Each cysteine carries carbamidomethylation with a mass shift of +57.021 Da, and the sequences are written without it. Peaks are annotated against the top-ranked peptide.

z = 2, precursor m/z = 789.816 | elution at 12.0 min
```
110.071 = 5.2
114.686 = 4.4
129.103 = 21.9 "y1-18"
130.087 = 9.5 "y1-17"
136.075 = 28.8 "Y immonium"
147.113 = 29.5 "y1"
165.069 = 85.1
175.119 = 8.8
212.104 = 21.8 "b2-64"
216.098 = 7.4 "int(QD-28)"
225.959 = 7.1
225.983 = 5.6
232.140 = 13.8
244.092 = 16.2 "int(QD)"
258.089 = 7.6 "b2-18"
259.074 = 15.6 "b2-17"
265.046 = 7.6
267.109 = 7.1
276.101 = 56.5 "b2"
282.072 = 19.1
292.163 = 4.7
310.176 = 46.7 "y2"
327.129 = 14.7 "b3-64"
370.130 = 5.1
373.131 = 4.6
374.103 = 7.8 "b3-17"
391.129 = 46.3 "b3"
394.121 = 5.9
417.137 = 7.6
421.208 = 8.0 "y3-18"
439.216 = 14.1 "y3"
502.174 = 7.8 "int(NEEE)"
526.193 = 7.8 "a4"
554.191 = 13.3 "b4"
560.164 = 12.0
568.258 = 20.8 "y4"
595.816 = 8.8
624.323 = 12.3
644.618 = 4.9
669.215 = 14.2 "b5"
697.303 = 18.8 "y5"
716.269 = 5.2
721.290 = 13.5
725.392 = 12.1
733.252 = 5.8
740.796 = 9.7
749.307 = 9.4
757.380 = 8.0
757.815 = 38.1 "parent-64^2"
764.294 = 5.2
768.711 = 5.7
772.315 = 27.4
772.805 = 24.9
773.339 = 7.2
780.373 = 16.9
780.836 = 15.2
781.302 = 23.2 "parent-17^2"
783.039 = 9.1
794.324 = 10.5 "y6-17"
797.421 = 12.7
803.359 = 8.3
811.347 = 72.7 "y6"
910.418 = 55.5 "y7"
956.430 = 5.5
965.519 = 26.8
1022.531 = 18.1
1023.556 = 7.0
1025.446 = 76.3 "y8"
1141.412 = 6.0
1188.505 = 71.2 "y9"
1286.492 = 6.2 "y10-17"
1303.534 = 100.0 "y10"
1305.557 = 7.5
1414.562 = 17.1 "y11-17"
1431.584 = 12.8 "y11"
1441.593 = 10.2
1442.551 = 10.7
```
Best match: M(ox)QDYDVNEEEYK 99%
PTMs: oxidation on M1
Calculated mass: 1577.6192 Da
Intensity explained: 64%
From protein: DUF2366 domain containing protein (TIMM29, A0A2U9CP19)
Organism: Scophthalmus maximus
Precursor neutral mass: 1577.617 Da

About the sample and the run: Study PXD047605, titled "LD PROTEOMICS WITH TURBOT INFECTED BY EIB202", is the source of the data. The sample analysed here came from Scophthalmus maximus. The sample: material: liver lipid droplets; time: 48 hours post-injection; treatment: PBS injection (control). Digestion of the proteins employed trypsin. Acquisition: HCD on Q Exactive HF.